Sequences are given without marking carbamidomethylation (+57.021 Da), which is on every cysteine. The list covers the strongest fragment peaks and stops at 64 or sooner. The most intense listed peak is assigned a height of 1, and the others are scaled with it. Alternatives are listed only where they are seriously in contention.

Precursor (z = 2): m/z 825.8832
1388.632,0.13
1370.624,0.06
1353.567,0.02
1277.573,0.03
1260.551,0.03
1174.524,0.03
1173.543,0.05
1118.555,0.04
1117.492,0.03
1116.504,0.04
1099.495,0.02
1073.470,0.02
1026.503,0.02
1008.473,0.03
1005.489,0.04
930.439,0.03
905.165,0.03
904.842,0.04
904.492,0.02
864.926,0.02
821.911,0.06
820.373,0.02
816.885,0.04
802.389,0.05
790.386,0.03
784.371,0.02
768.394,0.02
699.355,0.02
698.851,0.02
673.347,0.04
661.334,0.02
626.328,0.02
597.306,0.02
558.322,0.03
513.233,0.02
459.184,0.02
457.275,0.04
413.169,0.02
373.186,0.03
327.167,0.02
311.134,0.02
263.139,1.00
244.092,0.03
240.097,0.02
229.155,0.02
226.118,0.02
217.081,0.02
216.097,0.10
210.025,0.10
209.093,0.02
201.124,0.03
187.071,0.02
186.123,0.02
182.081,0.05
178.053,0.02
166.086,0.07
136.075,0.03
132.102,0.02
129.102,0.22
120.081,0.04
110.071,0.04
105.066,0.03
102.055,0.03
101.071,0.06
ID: SQKLTDEQGEGSQPF
Estimated probability: 99%
Molecular formula: C69H107N19O28
Share of listed intensity explained: 61%
Cleavages seen: 11 of 14
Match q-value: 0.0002
Protein match: Autophagy-related protein 2 homolog B (ATG2B, Q96BY7)
Location: 133-147
Neutral mass: 1649.752 Da
Residues whose order the peaks leave open: S1-Q2, K3-L4, G9-E10
Peak annotations: y_2 (263.14) | b_13 (1388.63) | b_2 (216.10) | y_1 (166.09) | immonium Q (101.07) | b_13-H2O (1370.62) | b_11 (1173.54) | b_7 (802.39) | b_6 (673.35) | b_4 (457.28) | immonium F (120.08) | p-H2O^2 (816.89) | b_10 (1116.50) | b_12 (1260.55) | y_3-H2O (373.19) | b_8 (930.44) | immonium E (102.06) | int GEG (244.09) | b_5 (558.32) | int QP (226.12) | int GE (187.07) | int TD (217.08) | b_10-NH3 (1099.50) | b_7-H2O (784.37) | b_3-NH3 (327.17)

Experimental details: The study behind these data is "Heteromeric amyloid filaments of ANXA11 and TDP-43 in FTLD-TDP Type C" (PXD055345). Taxonomy: Homo sapiens. The proteins were cleaved with chymotrypsin. Which instrument and fragmentation? Q Exactive Plus and HCD.